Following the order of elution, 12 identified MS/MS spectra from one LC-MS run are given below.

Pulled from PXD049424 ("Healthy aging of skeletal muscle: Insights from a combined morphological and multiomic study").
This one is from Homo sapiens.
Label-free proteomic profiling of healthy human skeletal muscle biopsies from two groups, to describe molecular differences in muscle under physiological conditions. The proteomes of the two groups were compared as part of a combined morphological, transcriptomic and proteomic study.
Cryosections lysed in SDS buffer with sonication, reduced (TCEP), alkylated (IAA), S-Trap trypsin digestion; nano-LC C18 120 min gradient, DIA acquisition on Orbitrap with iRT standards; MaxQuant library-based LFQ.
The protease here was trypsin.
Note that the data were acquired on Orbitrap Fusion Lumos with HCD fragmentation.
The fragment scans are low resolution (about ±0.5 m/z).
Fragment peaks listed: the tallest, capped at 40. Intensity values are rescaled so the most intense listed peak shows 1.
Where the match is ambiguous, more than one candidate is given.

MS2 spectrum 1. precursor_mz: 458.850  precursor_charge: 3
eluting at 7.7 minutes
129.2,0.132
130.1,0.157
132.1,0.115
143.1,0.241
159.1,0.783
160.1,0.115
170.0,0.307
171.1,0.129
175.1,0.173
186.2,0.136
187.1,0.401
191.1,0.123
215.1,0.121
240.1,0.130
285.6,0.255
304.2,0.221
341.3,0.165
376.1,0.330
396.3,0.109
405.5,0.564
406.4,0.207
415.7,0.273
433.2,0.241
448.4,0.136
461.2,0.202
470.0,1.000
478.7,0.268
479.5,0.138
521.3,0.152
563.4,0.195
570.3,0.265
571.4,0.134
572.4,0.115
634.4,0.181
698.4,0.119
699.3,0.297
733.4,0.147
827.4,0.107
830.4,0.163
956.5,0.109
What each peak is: y1 = 175.1, y2 = 304.2, y3 = 433.2, y4 = 570.3, y5 = 699.3, y6 = 827.4, y7 = 956.5, y7 2+ = 478.7, y5-H2O 2+ = 341.3, b2-H2O = 215.1, immonium W = 159.1, y4 isotope = 571.4
Match: ECWEQEHEER (confidence 0.90)
Observed mass: 1373.528 Da

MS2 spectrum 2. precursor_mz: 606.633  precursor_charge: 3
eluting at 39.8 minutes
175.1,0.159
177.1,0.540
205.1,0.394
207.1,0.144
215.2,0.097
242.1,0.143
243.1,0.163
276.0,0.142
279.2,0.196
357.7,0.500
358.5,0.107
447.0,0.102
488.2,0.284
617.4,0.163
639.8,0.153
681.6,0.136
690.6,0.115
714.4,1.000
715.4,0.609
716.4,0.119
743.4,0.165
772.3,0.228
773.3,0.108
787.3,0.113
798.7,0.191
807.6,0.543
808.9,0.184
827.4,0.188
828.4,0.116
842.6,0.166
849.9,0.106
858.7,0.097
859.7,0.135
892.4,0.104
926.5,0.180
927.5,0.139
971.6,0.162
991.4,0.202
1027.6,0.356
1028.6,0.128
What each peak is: y1 = 175.1, y4 = 488.2, y5 = 617.4, y6 = 714.4, y6 2+ = 357.7, y7 = 827.4, y8 = 926.5, y9 = 1027.6, y11 2+ = 639.8, y12 2+ = 690.6, y13 2+ = 772.3, y14 2+ = 807.6, b2 = 205.1, b3 = 276.0, b8 = 892.4, b8 2+ = 447.0, b9 = 991.4, y15-H2O 2+ = 849.9, a2 = 177.1, y6 isotope = 715.4, y7 isotope = 828.4, y9 isotope = 1028.6
Match: TCAYTNHTVLPEALER (confidence 0.90)
Observed mass: 1816.877 Da

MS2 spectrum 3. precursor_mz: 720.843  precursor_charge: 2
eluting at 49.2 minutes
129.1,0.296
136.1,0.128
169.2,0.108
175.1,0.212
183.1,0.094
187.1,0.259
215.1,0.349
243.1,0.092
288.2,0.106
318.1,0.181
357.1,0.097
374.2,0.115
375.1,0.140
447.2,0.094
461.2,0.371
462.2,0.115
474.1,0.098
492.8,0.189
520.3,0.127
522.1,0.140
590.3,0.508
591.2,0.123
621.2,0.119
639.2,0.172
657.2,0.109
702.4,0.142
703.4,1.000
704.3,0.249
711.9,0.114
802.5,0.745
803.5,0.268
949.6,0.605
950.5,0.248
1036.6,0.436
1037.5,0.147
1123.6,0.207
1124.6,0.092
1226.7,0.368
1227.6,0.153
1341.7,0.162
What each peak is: y1 = 175.1, y3 = 374.2, y4 = 461.2, y5 = 590.3, y6 = 703.4, y7 = 802.5, y8 = 949.6, y9 = 1036.6, y10 = 1123.6, y11 = 1226.7, y12 = 1341.7, b2 = 215.1, b3 = 318.1, b6 = 639.2, y3-NH3 = 357.1, b5-H2O = 474.1, b6-H2O = 621.2, a2 = 187.1, p-H2O 2+ = 711.9, y4 isotope = 462.2, y5 isotope = 591.2, y6 isotope = 704.3, y7 isotope = 803.5, y8 isotope = 950.5, y9 isotope = 1037.5, y10 isotope = 1124.6, y11 isotope = 1227.6
Match: VDCSSFVIESAQR (confidence 0.90)
Observed mass: 1439.671 Da

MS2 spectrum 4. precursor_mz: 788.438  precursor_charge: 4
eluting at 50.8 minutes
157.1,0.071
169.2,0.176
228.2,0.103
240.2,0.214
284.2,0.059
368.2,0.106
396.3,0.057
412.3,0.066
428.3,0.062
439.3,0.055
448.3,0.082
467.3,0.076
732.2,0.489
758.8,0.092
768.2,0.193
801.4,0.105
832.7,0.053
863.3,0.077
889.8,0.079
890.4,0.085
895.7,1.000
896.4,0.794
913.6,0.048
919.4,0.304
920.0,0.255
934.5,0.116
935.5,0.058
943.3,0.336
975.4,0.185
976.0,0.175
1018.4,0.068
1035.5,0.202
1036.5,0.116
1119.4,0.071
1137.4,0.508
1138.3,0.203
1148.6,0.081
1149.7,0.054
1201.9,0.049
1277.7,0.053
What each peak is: y4 = 448.3, y15 2+ = 768.2, y16 2+ = 832.7, y17 2+ = 896.4, y21 2+ = 1137.4, y22 3+ = 801.4, y24 3+ = 863.3, y25 3+ = 895.7, y26 3+ = 919.4, y27 3+ = 943.3, b2 = 157.1, b3 = 228.2, b5 = 396.3, b6 = 467.3, b20-H2O 2+ = 976.0, a5 = 368.2, a6 = 439.3, y21 3+ or y15-H2O 2+ = 758.8, b11 or y28 3+ = 975.4
Match: VGAPAAPSVKPQQQQEPLAAVRPPLGDLSTK (confidence 0.99)
Observed mass: 3149.723 Da

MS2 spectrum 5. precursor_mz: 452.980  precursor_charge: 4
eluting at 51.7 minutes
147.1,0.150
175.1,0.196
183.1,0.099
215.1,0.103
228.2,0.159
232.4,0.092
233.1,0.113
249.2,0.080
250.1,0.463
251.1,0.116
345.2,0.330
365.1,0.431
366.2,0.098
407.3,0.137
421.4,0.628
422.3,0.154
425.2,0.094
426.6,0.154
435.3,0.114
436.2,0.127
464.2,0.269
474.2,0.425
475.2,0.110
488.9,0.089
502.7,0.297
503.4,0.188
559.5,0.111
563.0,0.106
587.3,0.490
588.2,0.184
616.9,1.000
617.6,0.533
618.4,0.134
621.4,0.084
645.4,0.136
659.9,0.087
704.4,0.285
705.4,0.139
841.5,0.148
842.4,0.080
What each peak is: y1 = 147.1, y2 = 250.1, y3 = 365.1, y3 2+ = 183.1, y4 = 464.2, b6 = 704.4, b7 = 841.5, b7 2+ = 421.4, b8 2+ = 502.7, b9 2+ = 559.5, b10 2+ = 616.9, a2 = 228.2, y3 isotope = 366.2, b6 isotope = 705.4, b7 isotope = 842.4
Match: VRYDGIHYLDIVDCK (confidence 0.90)
Observed mass: 1807.891 Da

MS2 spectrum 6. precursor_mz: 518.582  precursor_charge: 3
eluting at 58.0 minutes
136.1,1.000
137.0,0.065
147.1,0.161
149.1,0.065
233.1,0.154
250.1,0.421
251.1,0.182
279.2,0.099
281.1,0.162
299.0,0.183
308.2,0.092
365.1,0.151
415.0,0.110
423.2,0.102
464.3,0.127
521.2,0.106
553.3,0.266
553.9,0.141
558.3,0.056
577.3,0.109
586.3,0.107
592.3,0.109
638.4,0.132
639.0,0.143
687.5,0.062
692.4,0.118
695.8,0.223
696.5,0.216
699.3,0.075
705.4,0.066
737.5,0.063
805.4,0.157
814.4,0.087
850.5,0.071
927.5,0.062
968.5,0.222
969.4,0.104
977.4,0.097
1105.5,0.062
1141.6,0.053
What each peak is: y1 = 147.1, y2 = 250.1, y3 = 365.1, y4 = 464.3, y5 = 577.3, y6 = 692.4, y7 = 805.4, y8 = 968.5, y9 = 1105.5, y9 2+ = 553.3, y11 2+ = 638.4, b2 = 279.2, b5 = 586.3, b8 = 977.4, a3 = 308.2, a5 = 558.3, y2-NH3 or y4 2+ = 233.1, immonium Y = 136.1, y8 isotope = 969.4
Match: YDGIHYLDIVDCK (confidence 0.90)
Observed mass: 1552.724 Da

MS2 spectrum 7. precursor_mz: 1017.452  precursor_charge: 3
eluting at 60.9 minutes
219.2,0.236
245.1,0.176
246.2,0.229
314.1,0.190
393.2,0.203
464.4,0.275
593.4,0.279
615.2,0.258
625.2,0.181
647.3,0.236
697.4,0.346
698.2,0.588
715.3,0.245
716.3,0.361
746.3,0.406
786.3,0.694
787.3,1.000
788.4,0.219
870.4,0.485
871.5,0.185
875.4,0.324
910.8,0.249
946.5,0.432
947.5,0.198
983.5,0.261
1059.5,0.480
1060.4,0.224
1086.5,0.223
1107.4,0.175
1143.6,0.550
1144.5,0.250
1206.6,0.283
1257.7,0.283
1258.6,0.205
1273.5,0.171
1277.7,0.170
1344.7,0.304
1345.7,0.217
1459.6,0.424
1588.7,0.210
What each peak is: y2 = 246.2, y3 = 393.2, y4 = 464.4, y5 = 593.4, y7 = 870.4, y9 = 1086.5, y10 = 1143.6, y11 = 1257.7, y12 = 1344.7, y13 = 1459.6, y14 = 1588.7, b5 = 647.3, b6 = 746.3, b7 = 875.4, b8 = 946.5, b9 = 1059.5, b10 = 1206.6, b11 = 1277.7, b14-H2O 2+ = 787.3, y7 isotope = 871.5, b8 isotope = 947.5, b9 isotope = 1060.4, y10 isotope = 1144.5, y11 isotope = 1258.6, y12 isotope = 1345.7
Match: MKEEEVEALM[+15.9949]AGQEDSNGCINYEAFVK (confidence 0.90)
Observed mass: 3049.334 Da

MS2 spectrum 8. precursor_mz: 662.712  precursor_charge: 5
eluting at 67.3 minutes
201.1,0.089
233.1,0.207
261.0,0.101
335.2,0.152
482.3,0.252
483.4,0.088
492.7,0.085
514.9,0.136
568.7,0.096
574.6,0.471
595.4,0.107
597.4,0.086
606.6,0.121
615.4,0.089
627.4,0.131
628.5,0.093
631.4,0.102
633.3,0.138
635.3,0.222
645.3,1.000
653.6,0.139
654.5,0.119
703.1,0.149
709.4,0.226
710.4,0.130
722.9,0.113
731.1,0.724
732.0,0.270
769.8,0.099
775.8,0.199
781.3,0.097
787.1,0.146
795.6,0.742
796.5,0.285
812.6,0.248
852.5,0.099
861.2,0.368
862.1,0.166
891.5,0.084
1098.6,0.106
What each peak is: y3 = 335.2, y4 = 482.3, y5 = 595.4, y6 = 709.4, y13 2+ = 812.6, y14 2+ = 861.2, y14 3+ = 574.6, b6 = 631.4, b8 = 891.5, b9 2+ = 514.9, b11 2+ = 645.3, b14 2+ = 795.6, b13 2+ or y12 2+ = 731.1, y4 isotope = 483.4, y6 isotope = 710.4
Match: KPFGNSLFHMEDGEPYCEKDYINLFSTK (confidence 0.90)
Observed mass: 3308.524 Da

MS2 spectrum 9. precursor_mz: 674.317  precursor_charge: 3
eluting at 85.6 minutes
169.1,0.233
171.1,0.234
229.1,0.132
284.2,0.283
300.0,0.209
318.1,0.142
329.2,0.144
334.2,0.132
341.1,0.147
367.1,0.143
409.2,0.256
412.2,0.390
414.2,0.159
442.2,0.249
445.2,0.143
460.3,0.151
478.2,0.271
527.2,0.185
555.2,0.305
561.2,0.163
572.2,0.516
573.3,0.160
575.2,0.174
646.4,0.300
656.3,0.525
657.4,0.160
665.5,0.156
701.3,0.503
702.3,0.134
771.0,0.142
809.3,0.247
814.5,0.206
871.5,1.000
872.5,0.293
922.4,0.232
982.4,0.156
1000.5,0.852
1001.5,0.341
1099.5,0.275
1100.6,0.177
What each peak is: y3 = 409.2, y4 = 572.2, y5 = 701.3, y6 = 814.5, y7 = 871.5, y8 = 1000.5, y9 = 1099.5, y14 2+ = 771.0, b3 = 318.1, b8 = 809.3, b9 = 922.4, y4-NH3 = 555.2, y8-H2O = 982.4, b2-H2O = 171.1, b3-H2O = 300.0, y4 isotope = 573.3, y5 isotope = 702.3, y7 isotope = 872.5, y8 isotope = 1001.5, y9 isotope = 1100.6
Match: STEYPCAGLVEGLEYSFR (confidence 0.90)
Observed mass: 2019.929 Da

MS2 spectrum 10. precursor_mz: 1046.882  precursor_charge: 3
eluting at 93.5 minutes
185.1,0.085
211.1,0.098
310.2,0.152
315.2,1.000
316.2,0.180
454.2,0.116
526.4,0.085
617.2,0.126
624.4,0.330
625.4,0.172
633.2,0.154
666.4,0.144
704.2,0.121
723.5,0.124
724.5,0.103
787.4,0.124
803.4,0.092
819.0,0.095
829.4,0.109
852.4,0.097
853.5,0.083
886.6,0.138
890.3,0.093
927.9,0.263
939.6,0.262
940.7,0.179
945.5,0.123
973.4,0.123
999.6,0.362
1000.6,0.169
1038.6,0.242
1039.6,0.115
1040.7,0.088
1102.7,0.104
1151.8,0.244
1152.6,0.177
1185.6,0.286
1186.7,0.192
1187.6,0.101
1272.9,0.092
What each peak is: y3 = 315.2, y6 = 624.4, y7 = 723.5, y9 = 939.6, y10 = 1038.6, y11 = 1151.8, b3 = 310.2, b6 = 666.4, b7 = 829.4, b8 = 886.6, b9 = 999.6, b11 = 1185.6, a2 = 185.1, y8 or b16 2+ = 852.4, y6 isotope = 625.4, y9 isotope = 940.7, b9 isotope = 1000.6, y10 isotope = 1039.6, y11 isotope = 1152.6, b11 isotope = 1186.7
Match: VLPENIYGIGEPCETSDAVLVSEVPLVPAK (confidence 0.90)
Observed mass: 3137.624 Da

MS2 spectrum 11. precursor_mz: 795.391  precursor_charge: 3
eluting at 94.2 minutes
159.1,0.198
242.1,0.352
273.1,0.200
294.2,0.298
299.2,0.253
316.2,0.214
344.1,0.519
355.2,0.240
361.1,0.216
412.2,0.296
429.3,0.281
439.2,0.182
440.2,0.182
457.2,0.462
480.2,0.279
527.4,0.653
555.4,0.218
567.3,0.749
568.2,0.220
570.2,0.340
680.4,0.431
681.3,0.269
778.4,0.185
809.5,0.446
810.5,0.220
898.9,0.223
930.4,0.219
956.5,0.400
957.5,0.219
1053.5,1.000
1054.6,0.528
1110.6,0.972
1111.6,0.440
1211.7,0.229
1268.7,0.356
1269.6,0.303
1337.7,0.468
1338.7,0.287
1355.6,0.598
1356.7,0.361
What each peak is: y2 = 294.2, y3 = 480.2, y4 = 567.3, y5 = 680.4, y6 = 809.5, y7 = 956.5, y8 = 1053.5, y8 2+ = 527.4, y9 = 1110.6, y10 = 1211.7, y11 = 1268.7, y12 = 1355.6, b3 = 273.1, b4 = 344.1, b5 = 457.2, b6 = 570.2, b9 = 930.4, y16-H2O 2+ = 898.9, b5-H2O = 439.2, b5-NH3 = 440.2, a4 = 316.2, a5 = 429.3, immonium W = 159.1, y4 isotope = 568.2, y6 isotope = 810.5, y7 isotope = 957.5, y8 isotope = 1054.6, y9 isotope = 1111.6, y11 isotope = 1269.6, y12 isotope = 1356.7
Match: GTNALLQCEVSGTGPFEISWFK (confidence 0.90)
Observed mass: 2383.151 Da

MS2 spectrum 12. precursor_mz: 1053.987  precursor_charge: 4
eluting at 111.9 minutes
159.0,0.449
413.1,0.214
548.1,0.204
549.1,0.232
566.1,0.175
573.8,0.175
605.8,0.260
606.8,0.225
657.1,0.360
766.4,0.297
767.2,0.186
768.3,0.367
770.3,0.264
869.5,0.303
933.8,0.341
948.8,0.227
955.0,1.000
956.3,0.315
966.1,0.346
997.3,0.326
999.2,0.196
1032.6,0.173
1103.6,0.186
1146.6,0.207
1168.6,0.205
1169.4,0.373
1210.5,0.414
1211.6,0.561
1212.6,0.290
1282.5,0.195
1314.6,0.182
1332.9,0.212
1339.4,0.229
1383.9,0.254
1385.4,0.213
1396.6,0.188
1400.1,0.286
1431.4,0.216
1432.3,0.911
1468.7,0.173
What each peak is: y7 = 766.4, y9 = 966.1, y11 = 1210.5, y11 2+ = 605.8, y12 = 1339.4, y17 2+ = 997.3, y20 3+ = 770.3, y24 2+ = 1383.9, y25 2+ = 1432.3, y25 3+ = 955.0, b4 = 566.1, b4-H2O = 548.1, immonium W = 159.0
Match: DYWTYQGSFTTPPCEECIVWLLLKEPM[+15.9949]TVSSDQMAK (confidence 0.85)
Observed mass: 4211.919 Da